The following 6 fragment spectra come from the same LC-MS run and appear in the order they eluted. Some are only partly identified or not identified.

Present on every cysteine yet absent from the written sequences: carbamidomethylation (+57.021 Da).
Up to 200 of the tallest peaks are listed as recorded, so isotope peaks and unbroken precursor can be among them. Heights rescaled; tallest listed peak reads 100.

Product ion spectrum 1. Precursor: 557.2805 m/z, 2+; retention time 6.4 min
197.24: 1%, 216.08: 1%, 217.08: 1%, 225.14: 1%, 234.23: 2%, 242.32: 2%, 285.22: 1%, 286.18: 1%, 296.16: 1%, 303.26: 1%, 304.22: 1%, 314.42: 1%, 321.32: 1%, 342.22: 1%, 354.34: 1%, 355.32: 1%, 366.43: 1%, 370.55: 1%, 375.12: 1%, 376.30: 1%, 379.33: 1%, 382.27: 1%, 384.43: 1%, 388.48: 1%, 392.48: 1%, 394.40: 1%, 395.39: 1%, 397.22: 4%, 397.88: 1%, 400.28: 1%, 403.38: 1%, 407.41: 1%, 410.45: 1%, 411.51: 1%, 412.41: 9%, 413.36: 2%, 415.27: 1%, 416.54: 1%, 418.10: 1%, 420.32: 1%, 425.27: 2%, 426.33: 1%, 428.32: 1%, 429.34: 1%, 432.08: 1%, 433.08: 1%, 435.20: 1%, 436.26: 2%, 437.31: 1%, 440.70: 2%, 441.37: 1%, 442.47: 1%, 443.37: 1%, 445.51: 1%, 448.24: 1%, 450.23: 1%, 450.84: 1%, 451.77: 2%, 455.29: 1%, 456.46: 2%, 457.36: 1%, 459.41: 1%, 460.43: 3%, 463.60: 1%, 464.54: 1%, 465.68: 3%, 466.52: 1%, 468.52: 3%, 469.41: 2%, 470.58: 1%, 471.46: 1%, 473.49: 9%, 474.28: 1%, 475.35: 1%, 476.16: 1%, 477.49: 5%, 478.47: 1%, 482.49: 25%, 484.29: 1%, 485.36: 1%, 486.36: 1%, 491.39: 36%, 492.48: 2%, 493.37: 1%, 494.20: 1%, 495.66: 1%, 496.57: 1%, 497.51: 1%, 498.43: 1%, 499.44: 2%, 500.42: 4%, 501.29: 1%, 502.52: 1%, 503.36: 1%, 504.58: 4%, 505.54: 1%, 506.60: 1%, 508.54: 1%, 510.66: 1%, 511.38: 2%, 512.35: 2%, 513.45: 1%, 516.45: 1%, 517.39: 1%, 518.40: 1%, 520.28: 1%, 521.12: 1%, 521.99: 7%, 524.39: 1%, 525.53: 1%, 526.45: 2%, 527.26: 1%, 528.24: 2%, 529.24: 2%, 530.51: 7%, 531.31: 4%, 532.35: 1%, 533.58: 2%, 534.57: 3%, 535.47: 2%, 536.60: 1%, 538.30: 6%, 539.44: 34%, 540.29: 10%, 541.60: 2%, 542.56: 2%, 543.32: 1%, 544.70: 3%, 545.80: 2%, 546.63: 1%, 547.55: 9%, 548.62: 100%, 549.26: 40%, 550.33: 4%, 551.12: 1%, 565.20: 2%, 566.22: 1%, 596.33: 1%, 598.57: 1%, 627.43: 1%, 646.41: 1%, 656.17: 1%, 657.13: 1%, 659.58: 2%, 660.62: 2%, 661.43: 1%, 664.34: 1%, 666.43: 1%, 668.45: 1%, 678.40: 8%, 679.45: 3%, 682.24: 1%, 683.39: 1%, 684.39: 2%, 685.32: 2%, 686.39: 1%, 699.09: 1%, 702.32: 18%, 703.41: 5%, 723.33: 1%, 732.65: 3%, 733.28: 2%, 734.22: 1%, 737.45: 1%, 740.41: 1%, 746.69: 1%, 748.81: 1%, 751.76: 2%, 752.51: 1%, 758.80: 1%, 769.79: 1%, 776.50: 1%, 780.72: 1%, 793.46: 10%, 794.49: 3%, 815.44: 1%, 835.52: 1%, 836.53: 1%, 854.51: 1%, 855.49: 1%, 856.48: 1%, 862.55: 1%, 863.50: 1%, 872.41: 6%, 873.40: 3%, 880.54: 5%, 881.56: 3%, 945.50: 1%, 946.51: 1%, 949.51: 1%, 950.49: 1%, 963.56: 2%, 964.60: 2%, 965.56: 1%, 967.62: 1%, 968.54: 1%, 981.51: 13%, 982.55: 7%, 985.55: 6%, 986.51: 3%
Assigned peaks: none made
ID: unknown
Measured neutral mass: 1112.546 Da

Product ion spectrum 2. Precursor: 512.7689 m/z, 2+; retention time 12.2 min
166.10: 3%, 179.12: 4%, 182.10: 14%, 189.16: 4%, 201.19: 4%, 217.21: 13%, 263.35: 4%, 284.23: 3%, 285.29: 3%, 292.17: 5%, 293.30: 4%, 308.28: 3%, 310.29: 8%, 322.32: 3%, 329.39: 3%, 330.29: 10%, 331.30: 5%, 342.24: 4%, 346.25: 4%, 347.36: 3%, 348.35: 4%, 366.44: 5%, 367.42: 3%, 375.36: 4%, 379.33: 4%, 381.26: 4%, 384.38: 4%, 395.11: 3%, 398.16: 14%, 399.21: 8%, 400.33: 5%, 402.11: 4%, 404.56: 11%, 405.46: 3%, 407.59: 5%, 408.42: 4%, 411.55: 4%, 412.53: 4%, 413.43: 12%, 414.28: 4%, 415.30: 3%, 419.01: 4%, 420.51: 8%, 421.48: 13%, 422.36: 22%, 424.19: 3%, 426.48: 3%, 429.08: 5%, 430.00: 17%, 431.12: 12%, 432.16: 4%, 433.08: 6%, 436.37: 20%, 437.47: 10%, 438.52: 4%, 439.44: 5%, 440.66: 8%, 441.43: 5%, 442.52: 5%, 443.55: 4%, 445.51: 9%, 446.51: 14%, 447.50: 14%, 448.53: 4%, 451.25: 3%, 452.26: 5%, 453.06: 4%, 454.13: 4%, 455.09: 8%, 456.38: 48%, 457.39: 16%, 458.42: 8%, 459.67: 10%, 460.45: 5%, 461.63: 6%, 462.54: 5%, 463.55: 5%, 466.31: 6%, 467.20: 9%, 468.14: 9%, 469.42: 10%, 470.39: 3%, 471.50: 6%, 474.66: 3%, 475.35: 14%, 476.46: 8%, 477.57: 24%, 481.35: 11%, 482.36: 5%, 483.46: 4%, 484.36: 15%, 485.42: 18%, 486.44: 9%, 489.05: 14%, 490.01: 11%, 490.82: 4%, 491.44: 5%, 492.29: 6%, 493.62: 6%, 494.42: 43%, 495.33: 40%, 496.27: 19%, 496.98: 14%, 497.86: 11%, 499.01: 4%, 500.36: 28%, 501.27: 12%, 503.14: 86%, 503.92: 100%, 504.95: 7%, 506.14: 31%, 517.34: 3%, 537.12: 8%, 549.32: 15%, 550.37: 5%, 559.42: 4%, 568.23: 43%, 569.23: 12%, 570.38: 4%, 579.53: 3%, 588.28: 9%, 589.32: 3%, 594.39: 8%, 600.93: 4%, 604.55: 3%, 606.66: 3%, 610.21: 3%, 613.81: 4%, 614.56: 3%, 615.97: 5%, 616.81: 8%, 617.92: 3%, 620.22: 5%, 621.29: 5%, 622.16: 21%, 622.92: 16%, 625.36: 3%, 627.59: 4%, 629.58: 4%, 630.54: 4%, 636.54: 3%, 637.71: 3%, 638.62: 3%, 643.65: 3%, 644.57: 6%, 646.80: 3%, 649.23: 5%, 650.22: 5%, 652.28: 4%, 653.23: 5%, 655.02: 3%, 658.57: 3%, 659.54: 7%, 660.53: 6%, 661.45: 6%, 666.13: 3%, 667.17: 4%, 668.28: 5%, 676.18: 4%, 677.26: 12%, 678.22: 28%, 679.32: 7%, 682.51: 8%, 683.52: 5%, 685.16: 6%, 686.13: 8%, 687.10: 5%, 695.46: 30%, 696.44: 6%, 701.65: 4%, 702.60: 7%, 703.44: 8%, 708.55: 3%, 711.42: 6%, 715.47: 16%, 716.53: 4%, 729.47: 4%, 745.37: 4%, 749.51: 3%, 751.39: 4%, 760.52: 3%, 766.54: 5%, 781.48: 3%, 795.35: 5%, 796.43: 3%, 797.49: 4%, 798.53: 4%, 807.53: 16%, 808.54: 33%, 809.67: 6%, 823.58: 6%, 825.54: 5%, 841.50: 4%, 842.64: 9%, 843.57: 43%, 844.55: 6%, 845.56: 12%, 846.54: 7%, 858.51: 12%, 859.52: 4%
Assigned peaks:
y1: 182.10
y2: 310.29
y6: 695.46
y7: 808.54
b2: 217.21
b3: 330.29
b5: 559.42
b7: 715.47
b8: 843.57
precursor-H2O^2+: 503.92
y6 13C: 696.44
b7 13C: 716.53
y7 13C: 809.67
b8 13C: 844.55
ID: TDITKGVQY 0.98
Cleavages seen: 5 of 8 | Organism: Homo sapiens | Measured neutral mass: 1023.523 Da

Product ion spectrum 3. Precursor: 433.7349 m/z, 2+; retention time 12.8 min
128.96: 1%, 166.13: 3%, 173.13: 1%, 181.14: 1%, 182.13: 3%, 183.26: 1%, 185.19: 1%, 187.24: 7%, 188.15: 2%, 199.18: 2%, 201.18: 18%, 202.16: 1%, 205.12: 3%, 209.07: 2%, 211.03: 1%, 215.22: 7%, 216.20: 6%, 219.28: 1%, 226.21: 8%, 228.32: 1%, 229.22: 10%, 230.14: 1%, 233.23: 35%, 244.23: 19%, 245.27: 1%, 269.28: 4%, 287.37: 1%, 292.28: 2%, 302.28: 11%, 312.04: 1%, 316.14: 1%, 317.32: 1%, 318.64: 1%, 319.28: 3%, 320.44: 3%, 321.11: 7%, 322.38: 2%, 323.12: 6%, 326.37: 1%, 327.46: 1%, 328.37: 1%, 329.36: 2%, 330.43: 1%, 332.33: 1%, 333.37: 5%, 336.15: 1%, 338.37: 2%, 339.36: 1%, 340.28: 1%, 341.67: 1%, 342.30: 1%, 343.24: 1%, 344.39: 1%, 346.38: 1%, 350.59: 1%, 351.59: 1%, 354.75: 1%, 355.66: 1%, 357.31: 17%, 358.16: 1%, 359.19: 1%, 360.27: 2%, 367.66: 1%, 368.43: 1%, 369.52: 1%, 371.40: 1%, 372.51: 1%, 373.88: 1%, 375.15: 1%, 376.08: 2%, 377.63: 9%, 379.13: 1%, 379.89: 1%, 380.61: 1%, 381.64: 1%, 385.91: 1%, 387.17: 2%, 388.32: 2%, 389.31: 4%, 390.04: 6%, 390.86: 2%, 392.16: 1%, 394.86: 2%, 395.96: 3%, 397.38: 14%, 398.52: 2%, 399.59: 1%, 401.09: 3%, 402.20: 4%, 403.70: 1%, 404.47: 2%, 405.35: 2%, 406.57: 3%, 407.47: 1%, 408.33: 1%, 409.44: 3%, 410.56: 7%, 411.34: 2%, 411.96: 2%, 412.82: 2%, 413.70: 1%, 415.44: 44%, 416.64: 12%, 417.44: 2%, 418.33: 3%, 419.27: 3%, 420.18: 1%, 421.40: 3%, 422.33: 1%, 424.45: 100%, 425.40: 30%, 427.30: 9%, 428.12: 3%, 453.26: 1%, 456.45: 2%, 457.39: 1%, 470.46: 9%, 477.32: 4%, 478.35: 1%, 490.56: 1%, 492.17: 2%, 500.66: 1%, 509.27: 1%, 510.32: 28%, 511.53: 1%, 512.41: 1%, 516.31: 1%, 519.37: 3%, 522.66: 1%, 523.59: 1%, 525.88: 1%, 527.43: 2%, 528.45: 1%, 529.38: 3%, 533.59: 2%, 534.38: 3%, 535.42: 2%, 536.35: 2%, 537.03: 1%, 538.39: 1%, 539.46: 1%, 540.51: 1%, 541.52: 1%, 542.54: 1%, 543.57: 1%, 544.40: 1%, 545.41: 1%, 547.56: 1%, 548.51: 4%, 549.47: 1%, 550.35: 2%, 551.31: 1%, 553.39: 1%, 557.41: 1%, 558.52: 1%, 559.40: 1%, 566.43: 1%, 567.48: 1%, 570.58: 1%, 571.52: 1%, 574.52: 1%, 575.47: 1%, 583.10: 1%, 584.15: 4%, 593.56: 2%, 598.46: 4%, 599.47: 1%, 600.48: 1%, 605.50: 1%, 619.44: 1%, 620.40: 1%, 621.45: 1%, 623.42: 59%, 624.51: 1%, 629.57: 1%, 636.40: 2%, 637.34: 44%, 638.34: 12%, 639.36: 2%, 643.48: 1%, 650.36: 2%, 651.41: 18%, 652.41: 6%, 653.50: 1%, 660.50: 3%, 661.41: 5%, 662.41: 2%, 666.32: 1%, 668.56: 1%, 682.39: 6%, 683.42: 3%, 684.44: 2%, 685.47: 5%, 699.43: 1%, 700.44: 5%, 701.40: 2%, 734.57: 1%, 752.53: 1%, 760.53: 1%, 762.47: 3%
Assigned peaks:
y1: 182.13
y2: 269.28
y3: 397.38
y4: 510.32
y5: 623.42
b2: 244.23
b3: 357.31
b4: 470.46
b5: 598.46
b6: 685.47
b2-H2O: 226.21
a3: 329.36
precursor-H2O^2+: 424.45
b3 13C: 358.16
y3 13C: 398.52
b5 13C: 599.47
y5 13C: 624.51
ID: NELLKSY 0.85
Cleavages seen: 5 of 6 | Organism: Homo sapiens | Measured neutral mass: 865.455 Da

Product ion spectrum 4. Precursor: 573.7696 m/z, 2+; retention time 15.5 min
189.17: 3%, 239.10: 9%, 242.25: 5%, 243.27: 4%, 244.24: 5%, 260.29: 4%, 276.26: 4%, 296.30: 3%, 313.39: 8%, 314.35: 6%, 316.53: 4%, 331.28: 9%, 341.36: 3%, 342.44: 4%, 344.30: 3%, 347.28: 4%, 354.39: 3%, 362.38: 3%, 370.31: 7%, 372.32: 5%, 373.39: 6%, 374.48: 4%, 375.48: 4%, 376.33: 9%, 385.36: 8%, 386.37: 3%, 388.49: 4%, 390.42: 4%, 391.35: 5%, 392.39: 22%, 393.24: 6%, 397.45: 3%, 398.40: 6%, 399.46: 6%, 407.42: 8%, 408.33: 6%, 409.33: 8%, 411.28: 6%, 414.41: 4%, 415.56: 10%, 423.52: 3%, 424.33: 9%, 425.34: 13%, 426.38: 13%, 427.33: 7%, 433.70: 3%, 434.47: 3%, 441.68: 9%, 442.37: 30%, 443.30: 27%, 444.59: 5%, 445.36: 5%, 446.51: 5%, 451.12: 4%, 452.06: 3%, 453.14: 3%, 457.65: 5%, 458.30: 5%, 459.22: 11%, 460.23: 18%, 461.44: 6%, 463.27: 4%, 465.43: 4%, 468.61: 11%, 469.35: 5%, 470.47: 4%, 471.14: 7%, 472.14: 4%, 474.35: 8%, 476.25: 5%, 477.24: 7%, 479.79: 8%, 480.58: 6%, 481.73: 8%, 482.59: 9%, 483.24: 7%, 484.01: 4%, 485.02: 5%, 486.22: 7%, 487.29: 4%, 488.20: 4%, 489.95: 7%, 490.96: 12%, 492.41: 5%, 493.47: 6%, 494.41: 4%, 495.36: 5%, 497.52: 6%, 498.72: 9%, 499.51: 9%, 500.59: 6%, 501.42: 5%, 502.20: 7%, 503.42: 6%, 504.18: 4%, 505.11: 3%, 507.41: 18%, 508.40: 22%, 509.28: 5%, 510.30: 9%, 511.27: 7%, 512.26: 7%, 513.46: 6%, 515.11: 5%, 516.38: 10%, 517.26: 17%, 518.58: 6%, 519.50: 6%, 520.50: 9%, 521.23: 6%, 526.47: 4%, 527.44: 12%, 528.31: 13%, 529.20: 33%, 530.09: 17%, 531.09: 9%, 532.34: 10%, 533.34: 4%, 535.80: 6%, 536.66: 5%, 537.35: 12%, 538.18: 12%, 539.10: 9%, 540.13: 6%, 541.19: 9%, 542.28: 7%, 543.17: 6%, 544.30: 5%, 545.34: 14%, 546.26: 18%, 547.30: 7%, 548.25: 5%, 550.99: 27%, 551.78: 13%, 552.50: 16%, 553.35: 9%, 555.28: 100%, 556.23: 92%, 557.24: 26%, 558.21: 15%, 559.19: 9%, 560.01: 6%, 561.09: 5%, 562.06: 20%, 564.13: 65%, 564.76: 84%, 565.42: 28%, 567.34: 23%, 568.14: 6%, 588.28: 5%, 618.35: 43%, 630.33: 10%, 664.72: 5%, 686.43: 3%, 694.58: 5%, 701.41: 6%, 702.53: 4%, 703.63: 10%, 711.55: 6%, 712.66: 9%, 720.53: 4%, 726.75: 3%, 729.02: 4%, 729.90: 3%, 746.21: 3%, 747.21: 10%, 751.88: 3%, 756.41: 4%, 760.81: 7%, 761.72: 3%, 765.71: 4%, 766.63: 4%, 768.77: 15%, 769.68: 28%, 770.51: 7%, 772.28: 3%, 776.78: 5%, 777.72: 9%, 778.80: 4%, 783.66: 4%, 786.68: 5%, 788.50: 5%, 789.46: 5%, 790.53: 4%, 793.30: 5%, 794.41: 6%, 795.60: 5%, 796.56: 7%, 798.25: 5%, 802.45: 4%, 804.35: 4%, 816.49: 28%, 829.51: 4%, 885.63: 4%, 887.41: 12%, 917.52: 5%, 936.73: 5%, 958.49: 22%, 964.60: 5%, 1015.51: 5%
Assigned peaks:
y2: 189.17
y4: 331.28
y5: 460.23
y6: 517.26
y7: 618.35
b5: 529.20
b6: 630.33
b9: 887.41
b10: 958.49
b11: 1015.51
precursor-H2O^2+: 564.76
ID: QDDAVTGEAAGL 0.85
Cleavages seen: 7 of 11 | Organism: Homo sapiens | Measured neutral mass: 1145.525 Da

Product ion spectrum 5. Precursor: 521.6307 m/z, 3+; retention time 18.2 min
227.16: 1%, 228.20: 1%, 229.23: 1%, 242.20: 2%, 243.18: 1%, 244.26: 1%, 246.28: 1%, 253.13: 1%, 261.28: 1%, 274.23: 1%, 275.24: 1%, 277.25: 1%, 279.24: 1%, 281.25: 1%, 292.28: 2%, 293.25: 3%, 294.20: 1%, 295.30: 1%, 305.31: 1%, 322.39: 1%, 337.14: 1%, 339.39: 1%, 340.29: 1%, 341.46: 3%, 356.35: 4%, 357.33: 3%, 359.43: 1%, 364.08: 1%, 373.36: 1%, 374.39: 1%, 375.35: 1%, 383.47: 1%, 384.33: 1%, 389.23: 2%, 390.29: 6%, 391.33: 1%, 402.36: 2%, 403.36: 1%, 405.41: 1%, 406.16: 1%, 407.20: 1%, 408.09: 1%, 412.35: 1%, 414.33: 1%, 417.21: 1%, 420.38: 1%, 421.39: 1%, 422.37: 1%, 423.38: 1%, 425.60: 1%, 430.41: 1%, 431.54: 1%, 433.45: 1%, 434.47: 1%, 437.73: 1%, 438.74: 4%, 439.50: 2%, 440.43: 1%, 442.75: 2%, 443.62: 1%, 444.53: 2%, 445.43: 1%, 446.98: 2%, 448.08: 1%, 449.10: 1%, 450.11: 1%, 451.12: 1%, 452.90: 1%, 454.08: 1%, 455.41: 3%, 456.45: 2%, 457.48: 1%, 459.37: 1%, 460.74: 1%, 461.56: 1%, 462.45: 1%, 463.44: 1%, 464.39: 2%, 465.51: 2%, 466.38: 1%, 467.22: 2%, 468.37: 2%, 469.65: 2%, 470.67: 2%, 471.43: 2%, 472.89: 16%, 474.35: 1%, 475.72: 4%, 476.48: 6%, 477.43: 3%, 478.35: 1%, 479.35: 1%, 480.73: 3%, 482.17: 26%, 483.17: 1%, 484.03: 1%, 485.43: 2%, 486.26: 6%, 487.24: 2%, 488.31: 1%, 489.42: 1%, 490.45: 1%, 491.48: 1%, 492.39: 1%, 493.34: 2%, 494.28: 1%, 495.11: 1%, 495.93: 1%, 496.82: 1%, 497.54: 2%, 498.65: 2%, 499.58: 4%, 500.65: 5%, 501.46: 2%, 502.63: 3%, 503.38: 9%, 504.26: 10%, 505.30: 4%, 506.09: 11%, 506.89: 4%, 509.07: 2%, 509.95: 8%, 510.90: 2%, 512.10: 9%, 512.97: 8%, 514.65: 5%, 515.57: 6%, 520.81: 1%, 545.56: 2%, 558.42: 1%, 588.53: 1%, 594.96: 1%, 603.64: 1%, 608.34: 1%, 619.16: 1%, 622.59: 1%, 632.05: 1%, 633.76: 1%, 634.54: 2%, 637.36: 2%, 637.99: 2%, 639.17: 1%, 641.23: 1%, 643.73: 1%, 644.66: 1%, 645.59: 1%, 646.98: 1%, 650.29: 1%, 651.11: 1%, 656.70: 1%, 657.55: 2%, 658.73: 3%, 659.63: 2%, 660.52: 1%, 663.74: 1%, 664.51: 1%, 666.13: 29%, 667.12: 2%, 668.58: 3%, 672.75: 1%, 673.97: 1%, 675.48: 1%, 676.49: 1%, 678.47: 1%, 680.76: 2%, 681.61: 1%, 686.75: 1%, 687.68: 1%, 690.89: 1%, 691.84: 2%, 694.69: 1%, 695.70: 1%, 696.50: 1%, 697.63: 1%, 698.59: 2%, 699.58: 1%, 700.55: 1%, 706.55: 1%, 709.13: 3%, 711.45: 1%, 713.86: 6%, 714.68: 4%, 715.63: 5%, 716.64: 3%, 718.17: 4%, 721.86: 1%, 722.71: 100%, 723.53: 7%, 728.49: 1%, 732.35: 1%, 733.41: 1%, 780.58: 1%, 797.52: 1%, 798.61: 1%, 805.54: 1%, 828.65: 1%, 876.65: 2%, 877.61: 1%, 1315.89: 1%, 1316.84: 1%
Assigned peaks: none made
ID: unidentified
Measured neutral mass: 1561.870 Da

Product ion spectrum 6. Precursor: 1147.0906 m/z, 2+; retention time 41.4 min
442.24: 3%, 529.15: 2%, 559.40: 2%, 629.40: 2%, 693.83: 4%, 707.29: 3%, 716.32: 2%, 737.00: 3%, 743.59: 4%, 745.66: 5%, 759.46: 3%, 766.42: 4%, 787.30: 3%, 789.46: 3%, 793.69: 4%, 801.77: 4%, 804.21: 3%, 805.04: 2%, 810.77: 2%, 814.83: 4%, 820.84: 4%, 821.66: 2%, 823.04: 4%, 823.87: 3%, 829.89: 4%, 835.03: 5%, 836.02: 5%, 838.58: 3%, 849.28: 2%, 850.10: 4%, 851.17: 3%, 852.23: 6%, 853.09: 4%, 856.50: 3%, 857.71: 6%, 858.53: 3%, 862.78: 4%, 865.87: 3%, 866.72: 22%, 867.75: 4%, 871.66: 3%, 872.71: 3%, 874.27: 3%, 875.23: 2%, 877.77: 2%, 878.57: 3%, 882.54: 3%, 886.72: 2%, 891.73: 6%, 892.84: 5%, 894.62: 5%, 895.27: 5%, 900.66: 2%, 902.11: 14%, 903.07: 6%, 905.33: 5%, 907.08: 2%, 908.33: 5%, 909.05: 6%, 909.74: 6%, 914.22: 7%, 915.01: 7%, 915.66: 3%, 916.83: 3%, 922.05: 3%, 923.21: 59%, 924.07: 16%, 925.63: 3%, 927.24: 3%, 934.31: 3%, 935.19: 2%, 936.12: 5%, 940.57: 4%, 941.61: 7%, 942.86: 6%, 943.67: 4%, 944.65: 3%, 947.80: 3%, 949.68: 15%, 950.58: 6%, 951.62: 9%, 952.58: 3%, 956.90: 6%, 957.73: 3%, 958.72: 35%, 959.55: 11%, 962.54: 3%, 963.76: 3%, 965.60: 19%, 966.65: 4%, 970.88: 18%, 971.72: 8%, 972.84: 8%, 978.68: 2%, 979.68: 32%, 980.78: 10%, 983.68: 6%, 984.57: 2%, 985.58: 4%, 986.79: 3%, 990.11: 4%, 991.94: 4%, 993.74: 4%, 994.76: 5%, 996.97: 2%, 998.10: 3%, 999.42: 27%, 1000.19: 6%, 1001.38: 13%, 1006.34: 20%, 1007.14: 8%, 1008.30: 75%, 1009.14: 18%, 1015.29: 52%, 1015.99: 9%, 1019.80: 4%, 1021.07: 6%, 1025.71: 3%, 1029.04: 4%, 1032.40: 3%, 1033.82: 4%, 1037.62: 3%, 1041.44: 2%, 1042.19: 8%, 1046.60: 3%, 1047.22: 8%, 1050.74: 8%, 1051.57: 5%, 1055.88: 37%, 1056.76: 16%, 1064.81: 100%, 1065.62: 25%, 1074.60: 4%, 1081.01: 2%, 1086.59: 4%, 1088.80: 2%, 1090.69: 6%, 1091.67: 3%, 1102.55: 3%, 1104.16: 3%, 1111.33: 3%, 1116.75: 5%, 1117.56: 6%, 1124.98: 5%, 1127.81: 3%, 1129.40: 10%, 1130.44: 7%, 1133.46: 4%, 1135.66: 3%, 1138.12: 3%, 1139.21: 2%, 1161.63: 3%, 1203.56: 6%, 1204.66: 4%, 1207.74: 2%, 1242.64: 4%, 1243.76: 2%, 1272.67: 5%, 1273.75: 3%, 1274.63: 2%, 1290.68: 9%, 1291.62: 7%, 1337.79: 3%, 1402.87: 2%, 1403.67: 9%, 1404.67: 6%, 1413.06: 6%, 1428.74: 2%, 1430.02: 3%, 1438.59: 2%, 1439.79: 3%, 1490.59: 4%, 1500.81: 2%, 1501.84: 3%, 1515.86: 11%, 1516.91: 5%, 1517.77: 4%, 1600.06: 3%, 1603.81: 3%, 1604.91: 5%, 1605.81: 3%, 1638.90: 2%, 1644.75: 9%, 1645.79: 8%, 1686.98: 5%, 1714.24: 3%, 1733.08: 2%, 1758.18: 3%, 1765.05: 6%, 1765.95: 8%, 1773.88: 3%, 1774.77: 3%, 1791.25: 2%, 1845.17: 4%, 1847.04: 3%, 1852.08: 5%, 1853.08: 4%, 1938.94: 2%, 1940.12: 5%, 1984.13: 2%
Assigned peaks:
y10: 1207.74
y17: 1938.94
b4: 442.24
b8: 856.50
b10: 1086.59
b11: 1242.64
b13: 1515.86
b14: 1644.75
b15^2+: 866.72
b16^2+: 923.21
b17^2+: 979.68
b18^2+: 1015.29
b19^2+: 1064.81
b11 13C: 1243.76
b13 13C: 1516.91
b14 13C: 1645.79
ID: (ac)-AKISSPTETERCIESLIAVF 0.99
Cleavages seen: 12 of 19 | Organism: Homo sapiens | Measured neutral mass: 2292.167 Da

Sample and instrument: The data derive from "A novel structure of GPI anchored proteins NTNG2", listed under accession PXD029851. Taxonomy: Homo sapiens. The sample: strain: Expi293F; material: purified protein from PI-PLC-released cell supernatant; genotype: transient expression of HA-NTNG2; extract: HA affinity purification, in-gel chymotrypsin digest. Proteins were digested with chymotrypsin. Acquired on LTQ Orbitrap Velos. Fragments were measured at unit resolution, so match them within 0.5 m/z.